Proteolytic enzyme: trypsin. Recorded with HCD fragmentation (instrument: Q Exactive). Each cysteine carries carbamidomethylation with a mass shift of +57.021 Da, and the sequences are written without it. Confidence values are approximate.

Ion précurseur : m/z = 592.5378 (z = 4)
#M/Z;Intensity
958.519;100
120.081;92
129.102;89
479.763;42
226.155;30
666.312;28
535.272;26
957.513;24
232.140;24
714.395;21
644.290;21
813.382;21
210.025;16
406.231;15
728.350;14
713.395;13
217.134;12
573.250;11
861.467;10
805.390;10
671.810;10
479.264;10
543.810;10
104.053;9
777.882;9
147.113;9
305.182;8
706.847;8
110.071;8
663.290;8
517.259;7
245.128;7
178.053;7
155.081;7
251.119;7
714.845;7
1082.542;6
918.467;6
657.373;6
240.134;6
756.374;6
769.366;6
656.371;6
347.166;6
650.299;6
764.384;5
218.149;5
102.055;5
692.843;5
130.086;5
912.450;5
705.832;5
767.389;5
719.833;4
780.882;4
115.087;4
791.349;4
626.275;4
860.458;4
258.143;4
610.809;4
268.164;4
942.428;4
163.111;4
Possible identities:
1) KEEGEAFAR[Deamidated]EHGLVFMETSAK (0.70)
Observed mass: 2366.122 Da
Explained peaks: 102.055 Imm-E, 104.053 Imm-M, 110.071 Imm-H, 120.081 Imm-F, 129.102 y1-18, 130.086 y1-17, 147.113 y1, 218.149 y2, 240.134 b2-18, 258.143 b2, 305.182 y3, 406.231 y4, 517.259 y5-18, 535.272 y5, 573.250 b5, 626.275 b6-18, 644.290 b6, 663.290 b12-17^2, 666.312 y6, 671.810 b12^2, 719.833 b13-17^2, 728.350 b13^2, 769.366 b14-17^2, 777.882 b14^2, 791.349 b7, 813.382 y7, 912.450 y8